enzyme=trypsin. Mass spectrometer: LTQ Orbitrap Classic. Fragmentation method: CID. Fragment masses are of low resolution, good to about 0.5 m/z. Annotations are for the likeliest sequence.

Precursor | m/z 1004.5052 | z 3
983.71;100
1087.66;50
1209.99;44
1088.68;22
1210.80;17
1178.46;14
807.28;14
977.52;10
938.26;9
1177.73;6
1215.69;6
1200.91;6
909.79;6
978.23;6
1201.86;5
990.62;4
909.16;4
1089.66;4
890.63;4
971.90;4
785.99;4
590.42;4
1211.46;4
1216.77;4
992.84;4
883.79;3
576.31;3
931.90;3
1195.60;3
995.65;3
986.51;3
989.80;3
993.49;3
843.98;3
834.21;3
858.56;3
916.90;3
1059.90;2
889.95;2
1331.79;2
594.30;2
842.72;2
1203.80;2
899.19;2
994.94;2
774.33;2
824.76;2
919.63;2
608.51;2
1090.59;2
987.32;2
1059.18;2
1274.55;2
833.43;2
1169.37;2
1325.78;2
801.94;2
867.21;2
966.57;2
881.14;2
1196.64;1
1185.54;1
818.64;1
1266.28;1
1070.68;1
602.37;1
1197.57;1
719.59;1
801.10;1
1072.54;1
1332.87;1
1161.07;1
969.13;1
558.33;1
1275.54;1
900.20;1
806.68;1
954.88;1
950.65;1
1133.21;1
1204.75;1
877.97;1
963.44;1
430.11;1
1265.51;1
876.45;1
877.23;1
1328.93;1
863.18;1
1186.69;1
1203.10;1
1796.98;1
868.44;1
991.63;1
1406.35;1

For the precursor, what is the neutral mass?
Subtract 1.00728 from the m/z and multiply the result by 3: 3010.494 Da.

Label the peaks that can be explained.
576.31 b5-H2O+ | 590.42 y6+ | 594.30 b5+ | 842.72 b16++ | 858.56 y17++ | 889.95 b17-H2O++ | 899.19 b17++ | 909.16 y18++ | 919.63 y9+ | 938.26 y27+++ | 990.62 y10+ | 991.63 y10+ iso1 | 994.94 y20++ | 1087.66 y11+ | 1088.68 y11+ iso1 | 1177.73 b11-H2O+ | 1178.46 b11-NH3+ | 1195.60 b11+ | 1196.64 b11+ iso1 | 1209.99 y24++ | 1215.69 y12+ | 1216.77 y12+ iso1

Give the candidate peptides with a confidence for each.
{"VTYTEPGM(ox)KGDTATNTLKPATVESGATVR": 0.98}

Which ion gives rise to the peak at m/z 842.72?
You are looking at b16++ at m/z 842.72, which corresponds to the first 16 residues (VTYTEPGMKGDTATNT), charge 2+.

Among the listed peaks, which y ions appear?
y6, y9, y10, y11, y12, y17, y18, y20, y24 and y27.

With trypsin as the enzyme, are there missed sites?
1 skipped, after K9.